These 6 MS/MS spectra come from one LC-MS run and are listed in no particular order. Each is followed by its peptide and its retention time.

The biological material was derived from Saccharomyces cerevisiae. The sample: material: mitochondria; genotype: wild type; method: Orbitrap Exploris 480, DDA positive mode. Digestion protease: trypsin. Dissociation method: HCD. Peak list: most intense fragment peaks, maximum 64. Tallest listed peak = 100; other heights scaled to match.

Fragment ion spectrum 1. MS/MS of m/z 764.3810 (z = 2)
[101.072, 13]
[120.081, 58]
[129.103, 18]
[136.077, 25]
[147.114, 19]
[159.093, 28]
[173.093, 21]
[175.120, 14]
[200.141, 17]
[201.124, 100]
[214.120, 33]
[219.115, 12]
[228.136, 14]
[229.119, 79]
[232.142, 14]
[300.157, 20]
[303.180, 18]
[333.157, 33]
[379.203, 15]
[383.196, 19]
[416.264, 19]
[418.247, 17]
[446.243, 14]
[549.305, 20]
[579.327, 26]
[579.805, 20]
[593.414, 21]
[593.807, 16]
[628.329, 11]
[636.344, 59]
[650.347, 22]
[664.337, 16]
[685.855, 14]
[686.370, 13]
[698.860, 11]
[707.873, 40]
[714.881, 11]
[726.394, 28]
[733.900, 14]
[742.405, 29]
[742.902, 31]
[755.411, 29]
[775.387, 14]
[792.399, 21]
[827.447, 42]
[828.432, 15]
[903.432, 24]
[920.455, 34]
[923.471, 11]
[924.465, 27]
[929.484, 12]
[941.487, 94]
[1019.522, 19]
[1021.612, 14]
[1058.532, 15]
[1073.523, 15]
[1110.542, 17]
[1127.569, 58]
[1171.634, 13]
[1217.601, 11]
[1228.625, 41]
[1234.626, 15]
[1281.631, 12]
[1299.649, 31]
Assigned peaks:
ion	m/z
imm. F	120.08
imm. Y	136.08
imm. W	159.09
int(AT)	173.09
y1	175.12
a2	201.12
b2	229.12
y2	232.14
b3	300.16
y3	303.18
b4-H2O	383.20
y4	416.26
y5	579.33
y6	726.39
y7	827.45
y8-H2O	923.47
y8-NH3	924.47
y8	941.49
y9-NH3	1110.54
y9	1127.57
y10	1228.63
y11	1299.65
Candidate: DIATWNTFYLAGR (strong, 90%)
Retention time: 73.0 min

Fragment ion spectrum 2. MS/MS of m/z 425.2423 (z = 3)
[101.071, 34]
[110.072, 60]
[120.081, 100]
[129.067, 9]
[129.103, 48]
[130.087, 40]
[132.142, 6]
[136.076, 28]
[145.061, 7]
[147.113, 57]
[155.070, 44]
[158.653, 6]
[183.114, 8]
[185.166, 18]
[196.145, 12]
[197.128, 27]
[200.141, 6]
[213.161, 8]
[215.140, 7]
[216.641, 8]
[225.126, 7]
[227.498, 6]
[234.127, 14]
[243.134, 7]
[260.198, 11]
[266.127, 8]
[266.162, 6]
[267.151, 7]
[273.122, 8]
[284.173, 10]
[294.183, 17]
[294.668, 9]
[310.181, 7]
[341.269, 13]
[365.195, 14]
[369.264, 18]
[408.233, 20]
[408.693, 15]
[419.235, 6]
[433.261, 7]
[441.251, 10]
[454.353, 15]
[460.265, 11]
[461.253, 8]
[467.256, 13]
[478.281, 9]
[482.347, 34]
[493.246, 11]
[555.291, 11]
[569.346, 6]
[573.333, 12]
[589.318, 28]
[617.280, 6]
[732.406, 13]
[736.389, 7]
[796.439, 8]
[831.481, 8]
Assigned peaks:
ion	m/z
a1	101.07
imm. H	110.07
imm. F	120.08
y1-H2O	129.10
y1-NH3	130.09
y1	147.11
int(LV-CO)	185.17
int(LV)	213.16
b2-NH3	225.13
int(HQ)	266.13
y2	294.18
b5-H2O^2+	294.67
int(VHQ)	365.20
b7-H2O^2+	408.23
parent-H2O^3+	419.24
y3	441.25
b4-H2O	460.27
b4-NH3	461.25
y7^2+	467.26
b4	478.28
y4	555.29
y9^2+	573.33
b5-NH3	589.32
y6	796.44
Candidate: QLVHQLNFFK (very strong, 99%)
Retention time: 46.7 min

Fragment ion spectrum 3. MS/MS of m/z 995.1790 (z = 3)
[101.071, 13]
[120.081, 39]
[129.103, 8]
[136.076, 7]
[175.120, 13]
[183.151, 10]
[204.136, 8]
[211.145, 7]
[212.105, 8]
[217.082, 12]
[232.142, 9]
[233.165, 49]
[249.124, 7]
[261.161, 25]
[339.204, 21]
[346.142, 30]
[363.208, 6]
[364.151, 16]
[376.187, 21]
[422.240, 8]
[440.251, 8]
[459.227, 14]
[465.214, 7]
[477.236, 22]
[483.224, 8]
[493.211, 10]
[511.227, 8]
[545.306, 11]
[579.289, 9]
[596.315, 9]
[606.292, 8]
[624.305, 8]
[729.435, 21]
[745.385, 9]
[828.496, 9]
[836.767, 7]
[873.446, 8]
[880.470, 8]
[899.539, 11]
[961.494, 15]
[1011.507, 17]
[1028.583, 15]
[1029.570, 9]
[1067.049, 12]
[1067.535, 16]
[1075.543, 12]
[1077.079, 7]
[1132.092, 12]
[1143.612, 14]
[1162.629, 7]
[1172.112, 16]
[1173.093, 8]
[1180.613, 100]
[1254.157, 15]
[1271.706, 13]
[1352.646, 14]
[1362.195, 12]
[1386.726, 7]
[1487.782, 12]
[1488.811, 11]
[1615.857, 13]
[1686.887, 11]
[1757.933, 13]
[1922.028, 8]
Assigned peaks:
ion	m/z
imm. Q	101.07
imm. F	120.08
imm. Y	136.08
y1	175.12
int(PL-CO)	183.15
int(PL)	211.15
int(DT)	217.08
a2	233.17
int(TF)	249.12
b2	261.16
int(PLQ)	339.20
int(FDT-H2O)	346.14
int(FDT)	364.15
b3	376.19
int(PLQT)	440.25
b4-H2O	459.23
b4	477.24
int(FDTF)	511.23
y4	545.31
a5	596.32
b5-H2O	606.29
b5	624.31
y6	729.44
y7	828.50
y8	899.54
y18^2+	1011.51
y9	1028.58
y19-NH3^2+	1067.05
y19^2+	1075.54
y20^2+	1132.09
y10	1143.61
y21-NH3^2+	1172.11
y21^2+	1180.61
y22^2+	1254.16
y11	1271.71
y24^2+	1362.20
y12	1386.73
y13	1487.78
y14	1615.86
y15	1686.89
y16	1757.93
Candidate: IFDTFPLQTYAAQTDKDEAVALEIQR (very strong, 99%)
Retention time: 74.4 min

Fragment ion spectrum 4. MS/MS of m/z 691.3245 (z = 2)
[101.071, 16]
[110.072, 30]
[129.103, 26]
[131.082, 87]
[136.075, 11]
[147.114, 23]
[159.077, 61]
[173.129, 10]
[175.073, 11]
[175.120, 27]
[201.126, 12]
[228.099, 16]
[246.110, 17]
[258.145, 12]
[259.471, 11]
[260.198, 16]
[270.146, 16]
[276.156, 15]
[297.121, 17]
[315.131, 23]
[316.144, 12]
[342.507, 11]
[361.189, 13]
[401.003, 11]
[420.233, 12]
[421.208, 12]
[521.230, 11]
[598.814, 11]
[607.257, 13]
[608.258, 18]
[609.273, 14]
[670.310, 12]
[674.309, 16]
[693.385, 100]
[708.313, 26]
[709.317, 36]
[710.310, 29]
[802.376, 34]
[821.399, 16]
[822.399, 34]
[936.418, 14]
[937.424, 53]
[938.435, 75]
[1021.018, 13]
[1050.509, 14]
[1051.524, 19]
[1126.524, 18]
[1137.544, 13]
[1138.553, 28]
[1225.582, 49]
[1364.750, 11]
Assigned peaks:
ion	m/z
y1-H2O	129.10
a2	131.08
y1	147.11
b2	159.08
b3-H2O	228.10
b3	246.11
y2-H2O	258.15
y2	276.16
b4-H2O	315.13
y5	607.26
y6	708.31
y7	821.40
y8	936.42
Candidate: SASSLDLTSDEEK (very strong, 99%)
Retention time: 24.2 min

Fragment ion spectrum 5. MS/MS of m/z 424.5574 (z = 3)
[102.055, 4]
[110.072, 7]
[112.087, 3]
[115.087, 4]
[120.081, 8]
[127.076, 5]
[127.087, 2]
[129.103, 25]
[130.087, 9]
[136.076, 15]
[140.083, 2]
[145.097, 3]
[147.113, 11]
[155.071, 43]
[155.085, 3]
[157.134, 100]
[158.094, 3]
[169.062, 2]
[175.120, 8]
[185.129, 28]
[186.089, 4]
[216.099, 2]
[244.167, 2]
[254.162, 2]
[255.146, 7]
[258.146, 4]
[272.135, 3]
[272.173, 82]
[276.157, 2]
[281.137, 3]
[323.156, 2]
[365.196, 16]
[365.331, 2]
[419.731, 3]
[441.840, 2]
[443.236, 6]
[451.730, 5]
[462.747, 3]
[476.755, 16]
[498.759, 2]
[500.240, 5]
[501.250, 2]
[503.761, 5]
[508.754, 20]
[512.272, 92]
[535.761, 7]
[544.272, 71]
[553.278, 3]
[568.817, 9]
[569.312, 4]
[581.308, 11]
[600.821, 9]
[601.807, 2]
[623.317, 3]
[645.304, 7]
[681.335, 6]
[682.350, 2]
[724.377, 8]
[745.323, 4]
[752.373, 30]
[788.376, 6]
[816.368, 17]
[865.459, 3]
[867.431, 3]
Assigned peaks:
ion	m/z
imm. E	102.06
imm. R-NH3	112.09
a2	157.13
y1-NH3	158.09
y1	175.12
b2	185.13
int(AN)	186.09
int(NT)	216.10
y2-H2O	254.16
y2-NH3	255.15
y2	272.17
y5^2+	323.16
y7-CH4SO^2+	419.73
int(ANTR)	443.24
y7^2+	451.73
y8-CH4SO^2+	476.76
y8-NH3^2+	500.24
y8^2+	508.75
y9-CH4SO^2+	512.27
y9-NH3^2+	535.76
y9^2+	544.27
y10-CH4SO^2+	568.82
y5-CH4SO	581.31
y10^2+	600.82
y5	645.30
Candidate: ALANTRPM(+15.99)EPR (very strong, 99%)
Retention time: 7.2 min

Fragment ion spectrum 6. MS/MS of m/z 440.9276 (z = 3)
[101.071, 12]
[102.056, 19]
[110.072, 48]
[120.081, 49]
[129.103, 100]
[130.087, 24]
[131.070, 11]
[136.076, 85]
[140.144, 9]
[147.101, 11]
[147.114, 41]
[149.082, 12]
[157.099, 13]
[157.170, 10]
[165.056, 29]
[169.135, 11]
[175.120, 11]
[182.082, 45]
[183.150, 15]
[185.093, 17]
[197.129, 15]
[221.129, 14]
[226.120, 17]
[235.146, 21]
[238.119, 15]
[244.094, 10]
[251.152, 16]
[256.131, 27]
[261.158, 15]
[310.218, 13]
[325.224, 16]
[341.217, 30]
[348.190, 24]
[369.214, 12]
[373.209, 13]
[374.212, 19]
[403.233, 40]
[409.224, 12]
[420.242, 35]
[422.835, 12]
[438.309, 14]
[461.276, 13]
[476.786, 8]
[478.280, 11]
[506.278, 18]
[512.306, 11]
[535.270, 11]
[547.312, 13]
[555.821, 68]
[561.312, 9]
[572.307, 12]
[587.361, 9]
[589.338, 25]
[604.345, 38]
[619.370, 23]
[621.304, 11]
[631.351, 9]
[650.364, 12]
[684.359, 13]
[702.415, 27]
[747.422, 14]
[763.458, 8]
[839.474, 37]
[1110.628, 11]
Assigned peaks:
ion	m/z
imm. Q	101.07
imm. H	110.07
y1-H2O	129.10
y1-NH3	130.09
y1	147.11
a2	183.15
int(PSA-H2O)	238.12
int(PSA)	256.13
y2	261.16
y3	348.19
b4	369.21
y11^3+	403.23
int(SAIH)	409.22
y7^2+	420.24
y4	461.28
y8^2+	476.79
int(PSAIH)	506.28
y9^2+	512.31
y10-NH3^2+	547.31
y10^2+	555.82
y5-NH3	572.31
y5	589.34
y11^2+	604.35
b6	619.37
y6	702.42
y7	839.47
y10	1110.63
Candidate: IPSAIHLQISNK (very strong, 99%)
Retention time: 34.8 min